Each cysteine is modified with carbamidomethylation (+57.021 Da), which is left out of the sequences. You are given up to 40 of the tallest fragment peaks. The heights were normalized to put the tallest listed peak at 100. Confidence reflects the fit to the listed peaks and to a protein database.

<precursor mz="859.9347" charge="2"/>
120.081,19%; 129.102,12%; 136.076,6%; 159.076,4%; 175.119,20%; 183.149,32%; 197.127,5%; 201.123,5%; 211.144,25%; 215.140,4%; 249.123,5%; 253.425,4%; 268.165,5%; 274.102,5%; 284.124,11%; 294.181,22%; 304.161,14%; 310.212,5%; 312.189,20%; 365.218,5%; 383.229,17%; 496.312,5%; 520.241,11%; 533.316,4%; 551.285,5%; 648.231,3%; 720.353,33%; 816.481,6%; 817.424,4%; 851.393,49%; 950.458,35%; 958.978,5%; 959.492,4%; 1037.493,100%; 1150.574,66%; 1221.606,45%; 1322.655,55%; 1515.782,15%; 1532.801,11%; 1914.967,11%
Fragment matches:
- a(2), 159.076
- y(1), 175.119
- internal PL-CO, 183.149
- internal LT-H2O, 197.127
- internal LS, 201.123
- internal PL, 211.144
- internal LT, 215.140
- b(3), 284.124
- internal PLT-H2O, 294.181
- y(2), 304.161
- internal PLT, 312.189
- internal PLTA, 383.229
- internal PLTAL, 496.312
- y(4), 520.241
- b(6)-H2O, 551.285
- y(6), 720.353
- y(7), 851.393
- y(8), 950.458
- y(9), 1037.493
- y(10), 1150.574
- y(11), 1221.606
- y(12), 1322.655
- y(14)-NH3, 1515.782
- y(14), 1532.801
Leading candidate: GEPLTALSVMSLSEER
Confidence: 0.99
Runners-up: n/a
Modifications: none
Formula: C72H123N19O27S
Monoisotopic mass: 1717.8557 Da
Precursor mass error: -0.5 ppm
Bonds covered: 12 of 15
Observed mass: 1717.855 Da
Order not shown by the fragments: G1-E2, S11-L12, S13-E14

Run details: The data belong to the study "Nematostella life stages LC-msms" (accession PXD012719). The material is from Nematostella vectensis. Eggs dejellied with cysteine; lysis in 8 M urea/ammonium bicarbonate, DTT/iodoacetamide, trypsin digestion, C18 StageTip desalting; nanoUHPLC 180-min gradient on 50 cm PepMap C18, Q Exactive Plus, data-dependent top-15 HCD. The protein sample was treated with trypsin for digestion. Where isotope peaks gave a fragment's charge, it was converted to its singly charged m/z.